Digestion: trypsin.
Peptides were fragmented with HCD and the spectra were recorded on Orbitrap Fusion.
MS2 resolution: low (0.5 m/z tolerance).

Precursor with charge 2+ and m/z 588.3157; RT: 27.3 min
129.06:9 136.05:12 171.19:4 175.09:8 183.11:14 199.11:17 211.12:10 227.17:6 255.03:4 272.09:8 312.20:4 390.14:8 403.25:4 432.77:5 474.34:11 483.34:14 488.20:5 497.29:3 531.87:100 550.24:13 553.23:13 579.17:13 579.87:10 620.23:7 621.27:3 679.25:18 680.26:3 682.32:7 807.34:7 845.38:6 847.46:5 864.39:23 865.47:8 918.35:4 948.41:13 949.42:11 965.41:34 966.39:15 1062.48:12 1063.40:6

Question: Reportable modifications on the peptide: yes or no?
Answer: None to report.

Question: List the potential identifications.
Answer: LPTGKEFMPR (secure, 99%)

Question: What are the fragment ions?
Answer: 531.87 = y9 2+ | 965.41 = y8 | 864.39 = y7 | 679.25 = y5 | 966.39 = y8 M+1 | 483.34 = y8 2+ | 183.11 = a2 | 579.17 = p-H2O 2+ | 550.24 = y4 | 948.41 = y8-NH3 | 1062.48 = y9 | 474.34 = y8-H2O 2+ | 211.12 = b2 | 272.09 = y2 | 865.47 = y7 M+1 | 175.09 = y1 | 807.34 = y6 | 1063.40 = y9 M+1 | 432.77 = y7 2+ | 847.46 = y7-NH3 | 255.03 = y2-NH3 | 312.20 = b3 | 403.25 = y3 | 497.29 = b5 | 680.26 = y5 M+1